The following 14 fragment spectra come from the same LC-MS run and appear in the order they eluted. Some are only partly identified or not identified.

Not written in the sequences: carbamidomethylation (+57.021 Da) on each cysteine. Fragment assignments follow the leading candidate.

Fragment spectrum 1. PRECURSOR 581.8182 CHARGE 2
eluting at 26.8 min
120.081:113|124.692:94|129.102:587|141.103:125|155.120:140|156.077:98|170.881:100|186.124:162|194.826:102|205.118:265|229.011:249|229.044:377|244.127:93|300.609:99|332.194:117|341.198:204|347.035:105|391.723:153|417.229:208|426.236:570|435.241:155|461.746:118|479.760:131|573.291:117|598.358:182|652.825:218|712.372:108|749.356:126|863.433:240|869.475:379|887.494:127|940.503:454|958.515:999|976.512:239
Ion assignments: 205.118 -> y(2); 341.198 -> b(7)-H2O^2+; 391.723 -> b(8)-H2O^2+; 435.241 -> b(9)-H2O^2+; 479.760 -> b(10)^2+; 598.358 -> b(6); 869.475 -> b(9)-H2O; 887.494 -> b(9); 940.503 -> b(10)-H2O; 958.515 -> b(10)
Assignment: KTAPVTTTSAVS (confidence 0.85); other (confidence 0.15)
Monoisotopic mass: 1161.6241 Da; Precursor neutral mass: 1161.622 Da; Residues whose order the peaks leave open: K1-T6, T7-S9, V11-S12

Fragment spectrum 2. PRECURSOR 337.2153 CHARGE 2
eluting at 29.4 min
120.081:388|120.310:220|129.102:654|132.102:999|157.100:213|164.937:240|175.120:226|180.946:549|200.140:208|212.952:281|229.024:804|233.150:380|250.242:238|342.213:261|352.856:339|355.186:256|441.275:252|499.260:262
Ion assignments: 132.102 -> y(1); 200.140 -> b(2); 233.150 -> y(2); 342.213 -> b(4)
Assignment: KAAAVTL (confidence 0.90)
Monoisotopic mass: 672.4170 Da; Precursor neutral mass: 672.416 Da; Residues whose order the peaks leave open: K1-A2

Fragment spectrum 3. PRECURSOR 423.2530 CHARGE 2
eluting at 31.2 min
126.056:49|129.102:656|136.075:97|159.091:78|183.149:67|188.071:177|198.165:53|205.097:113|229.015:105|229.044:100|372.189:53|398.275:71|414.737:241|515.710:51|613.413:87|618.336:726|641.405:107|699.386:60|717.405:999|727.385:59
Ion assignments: 159.091 -> imm(W); 205.097 -> y(1); 414.737 -> precursor-NH3^2+; 613.413 -> a(6); 618.336 -> y(5); 641.405 -> b(6); 699.386 -> y(6)-H2O; 717.405 -> y(6)
Assignment: KVSRGLW (confidence 0.80); other (confidence 0.20)
Precursor neutral mass: 844.491 Da

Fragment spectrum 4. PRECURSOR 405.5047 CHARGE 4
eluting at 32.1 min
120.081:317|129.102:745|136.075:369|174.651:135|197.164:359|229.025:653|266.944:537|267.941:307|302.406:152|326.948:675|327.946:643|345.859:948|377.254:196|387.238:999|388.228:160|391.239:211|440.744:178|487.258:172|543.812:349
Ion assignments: -
Assignment: none found
Precursor neutral mass: 1617.990 Da

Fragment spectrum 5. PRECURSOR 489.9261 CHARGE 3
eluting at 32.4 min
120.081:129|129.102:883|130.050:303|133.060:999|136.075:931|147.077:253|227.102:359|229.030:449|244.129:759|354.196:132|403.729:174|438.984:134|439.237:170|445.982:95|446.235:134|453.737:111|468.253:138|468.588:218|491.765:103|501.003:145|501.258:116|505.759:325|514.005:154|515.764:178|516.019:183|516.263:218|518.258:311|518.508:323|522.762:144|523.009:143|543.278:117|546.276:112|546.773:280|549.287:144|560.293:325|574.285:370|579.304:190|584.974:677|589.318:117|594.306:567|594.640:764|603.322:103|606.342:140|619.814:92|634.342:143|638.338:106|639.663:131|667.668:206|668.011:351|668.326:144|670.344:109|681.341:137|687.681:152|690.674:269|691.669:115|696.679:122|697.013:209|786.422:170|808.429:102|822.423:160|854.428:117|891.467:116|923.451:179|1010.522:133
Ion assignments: -
Assignment: unknown
Precursor neutral mass: 1466.756 Da

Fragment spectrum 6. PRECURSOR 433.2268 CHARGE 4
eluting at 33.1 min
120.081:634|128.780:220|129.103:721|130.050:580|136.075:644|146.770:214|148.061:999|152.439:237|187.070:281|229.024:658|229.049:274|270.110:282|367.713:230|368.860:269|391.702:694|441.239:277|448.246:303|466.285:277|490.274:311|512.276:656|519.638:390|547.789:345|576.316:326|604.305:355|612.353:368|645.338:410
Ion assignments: -
Assignment: unknown
Precursor neutral mass: 1728.878 Da

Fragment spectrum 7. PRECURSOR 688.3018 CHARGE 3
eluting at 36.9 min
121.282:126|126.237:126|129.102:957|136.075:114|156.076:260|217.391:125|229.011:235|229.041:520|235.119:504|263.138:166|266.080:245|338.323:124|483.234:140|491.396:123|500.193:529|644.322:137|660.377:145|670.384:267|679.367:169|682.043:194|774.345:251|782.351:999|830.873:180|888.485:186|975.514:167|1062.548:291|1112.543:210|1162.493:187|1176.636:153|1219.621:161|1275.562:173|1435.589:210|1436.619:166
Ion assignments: 136.075 -> imm(Y); 266.080 -> y(2); 483.234 -> PRGGD internal; 500.193 -> y(4); 782.351 -> b(14)^2+; 830.873 -> b(15)^2+
Assignment: KCLCVEGYAPRGGDPHSC (confidence 0.60); other (confidence 0.40)
Precursor neutral mass: 2061.884 Da

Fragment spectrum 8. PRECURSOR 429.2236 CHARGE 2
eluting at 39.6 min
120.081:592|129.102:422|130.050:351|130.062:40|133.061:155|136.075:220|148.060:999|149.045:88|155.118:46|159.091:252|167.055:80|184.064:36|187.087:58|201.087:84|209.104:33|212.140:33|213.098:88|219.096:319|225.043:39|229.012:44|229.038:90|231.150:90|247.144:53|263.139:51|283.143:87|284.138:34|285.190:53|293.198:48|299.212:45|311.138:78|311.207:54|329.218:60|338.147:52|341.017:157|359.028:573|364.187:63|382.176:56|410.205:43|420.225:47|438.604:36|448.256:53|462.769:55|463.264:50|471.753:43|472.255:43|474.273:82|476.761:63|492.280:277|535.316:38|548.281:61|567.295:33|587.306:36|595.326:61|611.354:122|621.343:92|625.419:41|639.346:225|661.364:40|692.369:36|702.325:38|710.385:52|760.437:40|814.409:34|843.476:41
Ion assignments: 120.081 -> imm(F); 130.050 -> y(1)-H2O; 136.075 -> imm(Y); 148.060 -> y(1); 201.087 -> y(2)-H2O; 212.140 -> b(2)-H2O; 219.096 -> y(2); 263.139 -> VY internal; 283.143 -> YF-CO internal; 311.138 -> YF internal; 311.207 -> b(3)-H2O; 329.218 -> b(3); 364.187 -> TVY internal; 382.176 -> YFA internal; 410.205 -> VYF internal; 474.273 -> b(4)-H2O; 492.280 -> b(4); 611.354 -> a(5); 621.343 -> b(5)-H2O; 639.346 -> b(5); 692.369 -> b(6)-H2O; 710.385 -> b(6)
Assignment: KTVYFAE (confidence 0.65); other (confidence 0.35)
Precursor neutral mass: 856.433 Da

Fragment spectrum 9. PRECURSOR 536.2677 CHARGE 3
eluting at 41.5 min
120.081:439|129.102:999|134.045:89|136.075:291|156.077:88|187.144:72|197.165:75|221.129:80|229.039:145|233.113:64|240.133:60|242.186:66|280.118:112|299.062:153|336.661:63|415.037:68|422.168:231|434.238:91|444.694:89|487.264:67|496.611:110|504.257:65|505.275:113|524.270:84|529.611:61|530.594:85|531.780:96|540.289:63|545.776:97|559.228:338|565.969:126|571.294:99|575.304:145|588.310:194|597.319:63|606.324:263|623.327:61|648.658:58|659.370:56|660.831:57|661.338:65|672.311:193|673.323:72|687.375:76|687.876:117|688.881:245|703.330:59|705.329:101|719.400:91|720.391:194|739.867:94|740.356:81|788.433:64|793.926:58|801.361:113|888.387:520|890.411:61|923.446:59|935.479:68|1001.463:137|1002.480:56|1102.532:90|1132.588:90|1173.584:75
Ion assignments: 120.081 -> imm(F); 129.102 -> y(1)-H2O; 280.118 -> y(4)^2+; 336.661 -> y(5)^2+; 422.168 -> y(3); 434.238 -> b(4); 444.694 -> y(7)^2+; 487.264 -> b(5)-H2O; 505.275 -> b(5); 530.594 -> precursor-NH3^3+; 559.228 -> y(4); 588.310 -> b(6)-H2O; 606.324 -> b(6); 672.311 -> y(5); 673.323 -> b(12)^2+; 719.400 -> b(7); 788.433 -> b(8)-H2O; 801.361 -> y(6); 888.387 -> y(7); 935.479 -> b(9); 1001.463 -> y(8); 1102.532 -> y(9)
Assignment: KGTFATLSELHCDK (confidence 0.90)
Monoisotopic mass: 1605.7821 Da; Precursor neutral mass: 1605.781 Da; Residues whose order the peaks leave open: K1-F4, D13-K14

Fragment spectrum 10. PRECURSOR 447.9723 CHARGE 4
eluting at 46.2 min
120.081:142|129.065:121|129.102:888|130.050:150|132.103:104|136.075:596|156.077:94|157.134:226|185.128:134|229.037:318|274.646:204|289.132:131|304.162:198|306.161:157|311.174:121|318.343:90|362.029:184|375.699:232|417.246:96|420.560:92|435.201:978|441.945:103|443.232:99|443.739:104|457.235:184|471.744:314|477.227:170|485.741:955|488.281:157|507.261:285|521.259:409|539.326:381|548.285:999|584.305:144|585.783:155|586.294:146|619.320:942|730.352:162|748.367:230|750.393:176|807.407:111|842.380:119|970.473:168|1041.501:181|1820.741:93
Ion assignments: 521.259 -> y(10)^2+; 585.783 -> y(11)^2+; 619.320 -> b(5); 730.352 -> b(6)-H2O; 748.367 -> b(6); 1041.501 -> y(10)
Assignment: KELM[+15.9949]TEGEHIATEITA (confidence 0.55); other (confidence 0.45)
Precursor neutral mass: 1787.860 Da

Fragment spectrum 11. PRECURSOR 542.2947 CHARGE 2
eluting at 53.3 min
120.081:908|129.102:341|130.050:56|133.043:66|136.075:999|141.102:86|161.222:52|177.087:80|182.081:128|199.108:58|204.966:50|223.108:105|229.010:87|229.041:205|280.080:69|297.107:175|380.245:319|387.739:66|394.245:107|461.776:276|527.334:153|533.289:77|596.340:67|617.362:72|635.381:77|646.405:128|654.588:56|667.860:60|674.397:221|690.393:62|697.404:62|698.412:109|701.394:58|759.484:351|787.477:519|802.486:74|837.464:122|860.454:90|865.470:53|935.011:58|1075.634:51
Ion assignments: 120.081 -> imm(F); 136.075 -> imm(Y); 297.107 -> y(2); 394.245 -> b(6)^2+; 527.334 -> b(4); 533.289 -> precursor-H2O^2+; 646.405 -> a(5); 674.397 -> b(5); 759.484 -> a(6); 787.477 -> b(6)
Assignment: KRLEFLYD (confidence 0.60); other (confidence 0.40)
Precursor neutral mass: 1082.575 Da

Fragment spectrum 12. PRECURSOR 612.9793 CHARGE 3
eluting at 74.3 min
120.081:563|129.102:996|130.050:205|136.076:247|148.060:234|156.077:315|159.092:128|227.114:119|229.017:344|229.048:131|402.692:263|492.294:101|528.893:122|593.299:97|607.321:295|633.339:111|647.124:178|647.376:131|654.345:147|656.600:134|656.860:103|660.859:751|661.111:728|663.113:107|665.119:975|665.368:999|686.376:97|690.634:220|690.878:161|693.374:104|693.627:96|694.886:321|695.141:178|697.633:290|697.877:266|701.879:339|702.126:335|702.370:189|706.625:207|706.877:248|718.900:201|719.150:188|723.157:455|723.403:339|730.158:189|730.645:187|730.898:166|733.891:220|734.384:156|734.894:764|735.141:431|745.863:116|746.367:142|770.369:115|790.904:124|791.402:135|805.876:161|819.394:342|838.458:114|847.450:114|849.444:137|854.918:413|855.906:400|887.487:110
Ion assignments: 120.081 -> imm(F); 136.076 -> imm(Y); 492.294 -> y(4); 607.321 -> y(5); 745.863 -> y(12)^2+; 746.367 -> y(12)^2+ M+1; 819.394 -> y(13)^2+; 854.918 -> y(14)^2+
Assignment: KAFSYRQMAFDFARV (confidence 0.90)
Monoisotopic mass: 1835.9141 Da; Precursor neutral mass: 1835.916 Da; Residues whose order the peaks leave open: S4-F10, F12-V15

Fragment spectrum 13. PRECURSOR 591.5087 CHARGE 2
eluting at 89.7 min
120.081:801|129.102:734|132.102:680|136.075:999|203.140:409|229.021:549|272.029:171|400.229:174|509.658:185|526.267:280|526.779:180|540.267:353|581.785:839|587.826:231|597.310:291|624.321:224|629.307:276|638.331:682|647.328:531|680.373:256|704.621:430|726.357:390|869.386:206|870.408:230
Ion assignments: -
Assignment: no reliable match
Precursor neutral mass: 1181.003 Da

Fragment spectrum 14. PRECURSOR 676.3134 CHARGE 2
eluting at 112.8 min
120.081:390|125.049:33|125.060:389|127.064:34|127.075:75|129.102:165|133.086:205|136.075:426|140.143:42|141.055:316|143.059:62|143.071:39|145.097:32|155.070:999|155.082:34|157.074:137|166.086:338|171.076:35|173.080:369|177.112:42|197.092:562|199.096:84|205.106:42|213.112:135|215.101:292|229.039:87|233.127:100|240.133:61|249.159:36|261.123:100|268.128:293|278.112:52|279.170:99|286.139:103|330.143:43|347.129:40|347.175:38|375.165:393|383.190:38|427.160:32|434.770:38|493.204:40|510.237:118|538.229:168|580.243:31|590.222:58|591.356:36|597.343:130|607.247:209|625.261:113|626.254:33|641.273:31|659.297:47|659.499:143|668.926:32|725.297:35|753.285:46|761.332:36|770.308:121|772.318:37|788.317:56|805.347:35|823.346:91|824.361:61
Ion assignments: 120.081 -> imm(F); 136.075 -> imm(Y); 166.086 -> y(1); 197.092 -> b(2)-H2O; 215.101 -> b(2); 268.128 -> b(3)-H2O; 279.170 -> y(2); 286.139 -> b(3); 375.165 -> PYN internal; 383.190 -> b(4); 538.229 -> PYNY internal; 625.261 -> PYNYS internal; 788.317 -> PYNYSY internal; 805.347 -> b(7)-H2O; 823.346 -> b(7)
Assignment: [+42.0106]-ATAPYNYSYIF (confidence 0.95)
Monoisotopic mass: 1350.6132 Da; Precursor neutral mass: 1350.612 Da; Residues whose order the peaks leave open: A1-T2, Y5-Y7, S8-Y9

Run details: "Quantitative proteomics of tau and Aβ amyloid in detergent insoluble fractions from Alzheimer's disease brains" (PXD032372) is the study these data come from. In terms of species, the sample is from Homo sapiens. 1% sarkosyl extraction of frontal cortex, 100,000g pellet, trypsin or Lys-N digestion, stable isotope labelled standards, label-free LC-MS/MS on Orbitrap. Conditions of this sample: material: frontal cortex; clinical group: Alzheimer's disease. The digestion used Lys-N. Setup: Orbitrap Eclipse, HCD.